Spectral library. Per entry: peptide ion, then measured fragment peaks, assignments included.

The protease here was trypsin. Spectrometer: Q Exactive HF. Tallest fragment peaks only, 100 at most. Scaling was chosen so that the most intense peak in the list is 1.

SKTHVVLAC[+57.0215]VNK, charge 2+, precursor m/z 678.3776
110.0713 | 0.12 [immonium H]
129.1024 | 1.00 [y1-H2O]
147.1127 | 0.46 [y1]
175.1186 | 0.12
216.1335 | 0.18 [b2]
237.1348 | 0.13 [internal HV]
239.1136 | 0.24 [internal TH]
261.1563 | 0.51 [y2]
302.5258 | 0.22
338.1807 | 0.16 [internal THV]
454.2408 | 0.13 [b4]
520.2842 | 0.17 [y9^2]
553.3101 | 0.18 [b5]
570.8120 | 0.40 [y10^2]
591.2922 | 0.18 [y5]
669.3610 | 0.20 [parent-H2O^2]
803.4435 | 0.83 [y7]
902.5082 | 0.53 [y8]
1140.6008 | 0.14 [y10]
Estimated confidence: 0.99

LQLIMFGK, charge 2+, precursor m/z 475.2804
70.0657 | 0.03
72.0814 | 0.06
82.2429 | 0.01
84.0450 | 0.02 [immonium Q-NH3]
84.0814 | 0.05 [immonium K-NH3]
86.0970 | 1.00 [immonium L/I]
101.0714 | 0.02 [immonium Q]
104.0530 | 0.03 [immonium M]
107.0495 | 0.02
110.0717 | 0.02
120.0809 | 0.10 [immonium F]
129.1021 | 0.09 [y1-H2O]
130.0863 | 0.03 [y1-NH3]
131.1180 | 0.31
136.0757 | 0.07
147.1127 | 0.07 [y1]
175.1193 | 0.02
186.1238 | 0.03 [y2-H2O]
197.1281 | 0.03
199.1804 | 0.04 [internal LI-CO]
204.1342 | 0.15 [y2]
207.1130 | 0.03
208.0966 | 0.05
214.1548 | 0.04 [a2]
225.1230 | 0.13 [b2-NH3]
227.1752 | 0.10 [internal LI]
233.1655 | 0.03
235.1075 | 0.02
242.1497 | 0.30 [b2]
245.1303 | 0.02 [internal IM]
251.1210 | 0.03
263.1395 | 0.02
338.2076 | 0.03 [b3-NH3]
351.2026 | 0.23 [y3]
355.2335 | 0.05 [b3]
358.2161 | 0.05 [internal LIM]
409.7328 | 0.07
416.2667 | 0.01
482.2430 | 0.20 [y4]
595.3266 | 0.10 [y5]
602.3436 | 0.02
708.4103 | 0.26 [y6]
819.4445 | 0.06 [y7-NH3]
836.4738 | 0.03 [y7]
Estimated confidence: 0.99

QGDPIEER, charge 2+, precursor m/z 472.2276
70.0658 | 0.44 [immonium P]
72.0815 | 0.08
77.8231 | 0.01
81.0350 | 0.01
84.0448 | 0.13 [immonium E-H2O]
84.0812 | 0.08
86.0970 | 0.15 [immonium L/I]
88.0341 | 0.02
88.0396 | 0.17 [immonium D]
89.9374 | 0.01
101.0714 | 0.18 [a1]
102.0558 | 0.02 [immonium E]
107.7189 | 0.02
110.0712 | 0.02
112.0875 | 0.03 [immonium R-NH3]
115.0873 | 0.02
121.5981 | 0.02
129.1022 | 0.13
130.0865 | 0.02
136.0761 | 0.08
140.0823 | 0.07
141.0655 | 0.02
147.1128 | 0.05
157.1086 | 0.02 [y1-H2O]
158.0924 | 0.09 [a2]
168.0767 | 0.17 [b2-H2O]
169.0607 | 0.12 [b2-NH3]
175.1189 | 0.44 [y1]
183.1490 | 0.23 [internal PI-CO]
185.0917 | 0.03 [internal DP-CO]
185.1286 | 0.02
186.0875 | 0.07 [b2]
201.1233 | 0.02
211.1211 | 0.03
211.1447 | 0.05 [internal PI]
212.1030 | 0.03
213.0885 | 0.02 [internal DP]
213.1600 | 0.05
215.4989 | 0.02
226.1188 | 0.02
238.0818 | 0.02
256.0928 | 0.02
260.1970 | 0.07
271.1765 | 0.09
283.1036 | 0.43 [b3-H2O]
284.0849 | 0.19 [b3-NH3]
301.1149 | 0.08 [b3]
304.1615 | 0.45 [y2]
313.1690 | 0.06 [y5-H2O^2]
322.1736 | 0.76 [y5^2]
340.1869 | 0.02 [internal PIE]
353.1479 | 0.06
379.6891 | 0.02 [y6^2]
381.1398 | 0.18 [b4-NH3]
398.1693 | 0.02 [b4]
415.1953 | 0.07 [y3-H2O]
433.2040 | 0.58 [y3]
444.2711 | 0.10
455.3007 | 0.02
463.2214 | 1.00 [parent-H2O^2]
463.7904 | 0.02
466.2321 | 0.10
486.2446 | 0.03
487.2416 | 0.02
493.2437 | 0.02 [b5-H2O]
546.2876 | 0.29 [y4]
622.2855 | 0.06 [b6-H2O]
626.3185 | 0.02 [y5-NH3]
643.3405 | 0.98 [y5]
758.3749 | 0.09 [y6]
815.3914 | 0.06 [y7]
Estimated confidence: 0.99

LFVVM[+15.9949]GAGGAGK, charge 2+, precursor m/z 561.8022
77.8216 | 0.03
84.0449 | 0.08
84.0813 | 0.26 [immonium K-NH3]
84.9212 | 0.02
86.0970 | 1.00 [immonium L/I]
86.2067 | 0.02
101.0709 | 0.10
102.0550 | 0.10
104.0527 | 0.02 [immonium M]
110.0717 | 0.23
115.0867 | 0.04
120.0809 | 0.44 [immonium F]
129.1023 | 0.53 [y1-H2O]
130.0863 | 0.08 [y1-NH3]
136.0754 | 0.27
143.1184 | 0.02
147.1130 | 0.16 [y1]
155.0817 | 0.03
157.1332 | 0.10
159.0761 | 0.03
159.0908 | 0.04
169.0963 | 0.04
171.1122 | 0.08
171.1488 | 0.10 [internal VV-CO]
173.1283 | 0.33
175.1193 | 0.19
185.1279 | 0.04
197.1268 | 0.03
199.1075 | 0.16
199.1438 | 0.04 [internal VV]
201.1224 | 0.13
203.1201 | 0.04
204.1344 | 0.03 [y2]
215.1391 | 0.03
219.1485 | 0.08 [internal FV-CO]
226.1189 | 0.08
226.1536 | 0.04
227.1009 | 0.13
229.1175 | 0.04
233.1645 | 0.56 [a2]
240.1338 | 0.04
242.1481 | 0.03
244.1650 | 0.04
247.1437 | 0.03 [internal FV]
258.1433 | 0.02 [y3-NH3]
261.1594 | 0.62 [b2]
271.1767 | 0.03
283.1375 | 0.02
299.2042 | 0.03
304.1573 | 0.02
332.6565 | 0.04 [y8^2]
339.2063 | 0.02
354.2503 | 0.03
360.2318 | 0.18 [b3]
382.1901 | 0.11 [y9^2]
389.2135 | 0.10 [y5]
406.2373 | 0.04
432.2440 | 0.03
460.2445 | 0.03 [y6]
517.1946 | 0.03
517.2721 | 0.24 [y7]
539.2850 | 0.03
544.3107 | 0.04
600.3086 | 0.10 [y8-CH4SO]
655.3308 | 0.03
664.3083 | 0.30 [y8]
673.3469 | 0.03
699.3788 | 0.18 [y9-CH4SO]
747.3897 | 0.03
763.3746 | 0.27 [y9]
764.3634 | 0.07
798.4468 | 0.13 [y10-CH4SO]
862.4548 | 0.21 [y10]
863.4372 | 0.04
905.4465 | 0.04
Estimated confidence: 0.99